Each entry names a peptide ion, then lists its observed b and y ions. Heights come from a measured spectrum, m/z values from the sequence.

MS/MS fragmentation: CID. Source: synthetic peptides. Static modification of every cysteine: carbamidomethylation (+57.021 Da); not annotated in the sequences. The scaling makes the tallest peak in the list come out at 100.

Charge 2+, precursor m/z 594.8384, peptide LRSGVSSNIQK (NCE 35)
257.161  18 b5²⁺
270.192  10 b2
275.171  14 y2
295.169  1 y5²⁺
300.677  1 b6²⁺
344.193  1 b7²⁺
357.224  3 b3
388.219  8 y7²⁺
388.255  8 y3
401.214  12 b8²⁺
414.246  3 b4
416.730  1 y8²⁺
457.756  20 b9²⁺
460.246  1 y9²⁺
502.298  6 y4
513.314  36 b5
521.786  7 b10²⁺
538.296  4 y10²⁺
589.330  3 y5
600.346  8 b6
676.362  15 y6
687.378  10 b7
775.431  2 y7
801.421  75 b8
832.452  6 y8
914.505  100 b9
919.484  22 y9
1042.564  72 b10
1075.585  1 y10

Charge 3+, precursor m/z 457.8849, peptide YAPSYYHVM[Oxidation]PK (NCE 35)
147.113  1 y1
235.108  11 b2
244.166  1 y2
245.638  1 y4²⁺
314.168  1 y5²⁺
332.160  1 b3
391.201  1 y3
395.699  1 y6²⁺
419.193  1 b4
477.231  1 y7²⁺
490.269  1 y4
491.227  1 b8²⁺
520.747  1 y8²⁺
564.745  1 b9²⁺
569.273  100 y9²⁺
582.256  1 b5
604.792  3 y10²⁺
613.271  1 b10²⁺
627.328  1 y5
745.319  1 b6
790.392  1 y6
953.455  1 y7
1040.487  1 y8

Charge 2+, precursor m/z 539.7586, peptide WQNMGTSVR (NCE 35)
175.119  3 y1
260.148  1 y5²⁺
274.187  2 y2
315.145  28 b2
325.668  1 y6²⁺
361.219  7 y3
382.690  1 y7²⁺
429.188  7 b3
446.719  2 y8²⁺
462.267  4 y4
519.289  24 y5
560.229  6 b4
617.250  1 b5
650.329  14 y6
718.298  2 b6
764.372  100 y7
805.330  1 b7
892.431  6 y8
904.398  2 b8

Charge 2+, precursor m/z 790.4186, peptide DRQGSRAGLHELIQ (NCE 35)
260.160  5 y2
272.135  1 b2
373.245  9 y3
386.196  1 b7²⁺
400.194  1 b3
405.229  2 y7²⁺
457.215  1 b4
471.249  1 b9²⁺
502.287  3 y4
544.247  2 b5
562.315  2 y10²⁺
604.300  2 b11²⁺
639.346  1 y5
660.842  12 b12²⁺
700.349  4 b6
717.384  100 b13²⁺
752.430  3 y6
809.452  1 y7
828.407  2 b8
880.489  1 y8
941.491  7 b9
1036.590  1 y9
1078.550  1 b10
1123.622  1 y10
1180.643  1 y11
1207.593  7 b11
1308.702  1 y12
1320.677  13 b12
1433.761  11 b13
1464.803  1 y13

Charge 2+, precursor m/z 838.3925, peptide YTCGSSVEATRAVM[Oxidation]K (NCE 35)
265.118  2 b2
294.148  23 y2
393.217  7 y3
425.149  6 b3
461.245  2 y8²⁺
464.254  12 y4
482.170  4 b4
510.779  6 y9²⁺
554.295  4 y10²⁺
569.202  2 b5
597.811  10 y11²⁺
620.355  32 y5
626.322  13 y12²⁺
642.288  15 b12²⁺
656.234  5 b6
706.337  100 y13²⁺
721.403  29 y6
755.303  13 b7
756.861  52 y14²⁺
765.340  26 b14²⁺
792.440  82 y7
884.345  9 b8
921.482  64 y8
955.383  4 b9
1020.551  25 y9
1056.430  3 b10
1107.583  35 y10
1194.615  18 y11
1212.531  22 b11
1251.636  37 y12
1283.568  13 b12
1382.637  79 b13
1411.667  9 y13
1529.672  19 b14

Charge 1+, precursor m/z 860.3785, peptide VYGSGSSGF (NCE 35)
263.139  1 b2
310.140  4 y3
320.160  2 b3
397.172  8 y4
407.193  3 b4
454.193  14 y5
464.214  9 b5
541.225  14 y6
551.246  12 b6
598.247  100 y7
638.278  16 b7
695.299  27 b8
761.310  15 y8

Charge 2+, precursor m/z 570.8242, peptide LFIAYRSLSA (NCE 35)
177.087  14 y2
261.160  54 b2
290.171  2 y3
374.244  29 b3
377.203  4 y4
382.726  1 b6²⁺
384.206  1 y7²⁺
426.242  2 b7²⁺
440.748  30 y8²⁺
445.281  24 b4
482.784  18 b8²⁺
514.282  5 y9²⁺
526.300  47 b9²⁺
533.304  18 y5
608.344  9 b5
696.367  66 y6
764.445  16 b6
767.405  81 y7
851.477  10 b7
880.489  100 y8
964.561  84 b8
1027.557  3 y9
1051.594  2 b9

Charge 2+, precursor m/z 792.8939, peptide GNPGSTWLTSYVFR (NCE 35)
269.124  1 b3
322.187  2 y2
326.146  1 b4
413.178  1 b5
421.256  3 y3
443.245  1 y7²⁺
514.226  1 b6
536.285  1 y8²⁺
584.319  5 y4
671.351  8 y5
700.305  4 b7
707.362  100 y12²⁺
764.383  1 y13²⁺
772.399  13 y6
813.389  3 b8
885.483  13 y7
914.437  3 b9
1001.469  2 b10
1071.562  9 y8
1164.532  1 b11
1172.610  5 y9
1259.642  2 y10
1263.600  2 b12
1316.663  1 y11
1410.669  1 b13
1413.716  1 y12

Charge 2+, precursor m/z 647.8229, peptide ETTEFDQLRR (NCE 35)
231.098  9 b2
331.220  2 y2
332.145  3 b3
344.198  4 y5²⁺
417.733  61 y6²⁺
444.304  5 y3
461.188  5 b4
482.254  6 y7²⁺
532.778  11 y8²⁺
572.363  100 y4
583.302  97 y9²⁺
608.256  8 b5
687.390  11 y5
723.283  17 b6
834.458  4 y6
851.342  1 b7
963.501  1 y7
964.426  1 b8
1064.548  1 y8
1120.527  24 b9

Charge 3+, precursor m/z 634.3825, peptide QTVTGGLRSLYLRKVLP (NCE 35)
229.155  4 y2
230.114  3 b2
306.713  1 y5²⁺
328.223  1 y3
329.182  1 b3
407.233  1 b8²⁺
430.230  1 b4
444.787  2 y7²⁺
450.749  1 b9²⁺
456.318  1 y4
487.251  2 b5
501.329  1 y8²⁺
507.291  1 b10²⁺
544.273  3 b6
544.845  4 y9²⁺
588.822  4 b11²⁺
612.419  30 y5
622.896  74 y10²⁺
645.364  1 b12²⁺
657.357  1 b7
679.438  13 y11²⁺
707.948  7 y12²⁺
723.415  2 b13²⁺
725.503  4 y6
736.459  12 y13²⁺
786.983  40 y14²⁺
787.462  40 b14²⁺
813.458  2 b8
836.517  63 y15²⁺
836.996  63 b15²⁺
887.041  11 y16²⁺
888.567  4 y7
893.539  100 b16²⁺
900.490  1 b9
1001.651  1 y8
1013.574  1 b10
1088.683  1 y9

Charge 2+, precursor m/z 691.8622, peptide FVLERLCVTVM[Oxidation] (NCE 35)
247.144  3 b2
265.122  15 y2
323.190  1 b5²⁺
360.228  1 b3
366.169  35 y3
465.238  17 y4
489.271  3 b4
509.281  1 b8²⁺
512.252  1 y8²⁺
559.805  11 b9²⁺
568.794  12 y9²⁺
609.339  15 b10²⁺
618.328  1 y10²⁺
625.268  16 y5
645.372  9 b5
738.352  5 y6
758.456  21 b6
894.454  5 y7
918.487  30 b7
1017.555  100 b8
1023.496  7 y8
1118.603  31 b9
1136.580  10 y9
1217.671  69 b10
1235.649  1 y10

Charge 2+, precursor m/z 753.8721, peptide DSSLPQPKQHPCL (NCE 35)
290.098  3 b3
292.133  6 y2
389.185  60 y3
403.182  4 b4
427.224  1 b8²⁺
440.229  1 y7²⁺
491.254  7 b9²⁺
500.235  2 b5
504.258  1 y8²⁺
526.244  6 y4
552.785  86 y9²⁺
559.783  3 b10²⁺
608.309  5 b11²⁺
609.327  14 y10²⁺
628.294  5 b6
652.843  11 y11²⁺
654.303  5 y5
688.325  29 b12²⁺
696.359  63 y12²⁺
725.346  2 b7
782.398  2 y6
853.441  1 b8
879.451  87 y7
981.500  8 b9
1007.509  1 y8
1104.562  85 y9
1118.559  100 b10
1215.612  1 b11
1217.646  1 y10
1304.678  1 y11
1375.642  1 b12

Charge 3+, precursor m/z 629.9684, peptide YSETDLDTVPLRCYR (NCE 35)
251.103  9 b2
338.182  1 y2
380.145  3 b3
384.203  1 y5²⁺
432.729  5 y6²⁺
481.193  4 b4
482.263  4 y7²⁺
532.787  14 y8²⁺
590.301  9 y9²⁺
596.220  7 b5
646.843  18 y10²⁺
654.314  1 y4
704.356  22 y11²⁺
709.304  1 b6
754.880  52 y12²⁺
767.398  1 y5
819.401  100 y13²⁺
824.331  2 b7
857.393  1 b14²⁺
862.917  43 y14²⁺
925.379  1 b8
963.519  1 y7
1024.447  1 b9
1064.567  1 y8